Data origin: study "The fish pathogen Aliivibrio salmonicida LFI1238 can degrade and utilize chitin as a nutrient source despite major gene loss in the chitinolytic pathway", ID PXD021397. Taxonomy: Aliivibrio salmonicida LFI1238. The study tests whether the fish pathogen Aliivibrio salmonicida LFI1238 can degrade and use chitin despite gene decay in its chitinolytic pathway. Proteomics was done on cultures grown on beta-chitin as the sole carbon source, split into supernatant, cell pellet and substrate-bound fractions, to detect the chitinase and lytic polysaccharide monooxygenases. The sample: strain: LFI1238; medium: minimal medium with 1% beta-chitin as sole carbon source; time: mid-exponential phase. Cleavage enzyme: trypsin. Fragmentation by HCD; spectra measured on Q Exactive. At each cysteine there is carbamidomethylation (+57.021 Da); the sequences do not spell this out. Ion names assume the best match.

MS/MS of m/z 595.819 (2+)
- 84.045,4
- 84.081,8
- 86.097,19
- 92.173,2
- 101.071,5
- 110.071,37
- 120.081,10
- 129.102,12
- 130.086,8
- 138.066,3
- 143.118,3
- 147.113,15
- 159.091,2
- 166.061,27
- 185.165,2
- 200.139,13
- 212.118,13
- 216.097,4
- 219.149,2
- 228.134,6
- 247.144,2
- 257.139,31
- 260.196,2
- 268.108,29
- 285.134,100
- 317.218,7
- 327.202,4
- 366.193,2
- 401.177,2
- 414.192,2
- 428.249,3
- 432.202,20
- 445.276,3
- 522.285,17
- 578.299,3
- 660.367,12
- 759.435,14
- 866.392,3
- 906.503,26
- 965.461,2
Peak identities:
m/z 84.045: imm. Q-NH3
m/z 84.081: imm. K-NH3
m/z 86.097: imm. L/I
m/z 101.071: imm. Q
m/z 110.071: imm. H
m/z 120.081: imm. F
m/z 129.102: y1-H2O
m/z 130.086: y1-NH3
m/z 147.113: y1
m/z 216.097: internal SQ
m/z 219.149: internal FV-CO
m/z 247.144: internal FV
m/z 257.139: a2
m/z 260.196: y2
m/z 285.134: b2
m/z 317.218: y3
m/z 401.177: internal SQQG
m/z 414.192: b3-H2O
m/z 428.249: y4-NH3
m/z 432.202: b3
m/z 445.276: y4
m/z 522.285: y9++
m/z 660.367: y6
m/z 759.435: y7
m/z 906.503: y8
Proposed peptide: FHFVSQQGIK (very strong)
Modified residues: none; Formula: C56H83N15O14; Calculated mass: 1189.6244 Da; Share of listed intensity explained: 76%; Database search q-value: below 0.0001; Protein's organism: Aliivibrio salmonicida; Measured neutral mass: 1189.623 Da; Stretches of unproven order: S5-Q6